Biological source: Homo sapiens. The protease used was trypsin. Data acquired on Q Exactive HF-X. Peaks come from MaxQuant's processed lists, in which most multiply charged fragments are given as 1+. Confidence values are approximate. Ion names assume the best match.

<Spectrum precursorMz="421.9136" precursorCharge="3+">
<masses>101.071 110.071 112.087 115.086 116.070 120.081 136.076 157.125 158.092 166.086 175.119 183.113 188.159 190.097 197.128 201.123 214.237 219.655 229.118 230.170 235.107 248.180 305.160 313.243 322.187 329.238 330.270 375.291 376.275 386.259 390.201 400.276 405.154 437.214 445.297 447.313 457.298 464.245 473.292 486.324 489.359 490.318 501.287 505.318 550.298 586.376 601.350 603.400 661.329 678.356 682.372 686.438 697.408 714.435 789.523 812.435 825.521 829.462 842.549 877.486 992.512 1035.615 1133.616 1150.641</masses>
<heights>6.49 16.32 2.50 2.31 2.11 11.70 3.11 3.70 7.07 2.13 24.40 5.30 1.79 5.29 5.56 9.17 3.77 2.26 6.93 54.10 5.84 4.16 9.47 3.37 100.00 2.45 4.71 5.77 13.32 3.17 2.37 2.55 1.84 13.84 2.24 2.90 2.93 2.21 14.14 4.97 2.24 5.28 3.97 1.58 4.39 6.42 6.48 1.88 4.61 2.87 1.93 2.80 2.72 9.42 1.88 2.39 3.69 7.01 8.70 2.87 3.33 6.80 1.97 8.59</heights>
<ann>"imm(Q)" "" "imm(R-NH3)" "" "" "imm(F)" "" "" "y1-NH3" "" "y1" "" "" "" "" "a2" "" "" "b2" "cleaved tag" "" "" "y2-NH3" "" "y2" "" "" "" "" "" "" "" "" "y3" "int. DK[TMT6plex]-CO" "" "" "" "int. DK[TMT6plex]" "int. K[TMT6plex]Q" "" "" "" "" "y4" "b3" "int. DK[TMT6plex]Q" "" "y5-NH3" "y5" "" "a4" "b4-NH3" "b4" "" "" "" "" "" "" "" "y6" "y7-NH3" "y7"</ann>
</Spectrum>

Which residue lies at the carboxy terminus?
Residue: arginine (R).

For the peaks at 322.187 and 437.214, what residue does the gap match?
That is a gap of 115.027, so it matches aspartate (D) (residue mass 115.027).

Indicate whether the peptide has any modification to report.
Yes, this peptide carries a TMT 6/10/11-plex tag on K3.

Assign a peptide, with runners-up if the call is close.
* IDK[TMT6plex]QIDFR [secure, 99%]

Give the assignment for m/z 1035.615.
The m/z 1035.615 peak is y6, meaning the last 6 residues (KQIDFR), charge 1+.

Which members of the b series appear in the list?
b2, b3 and b4.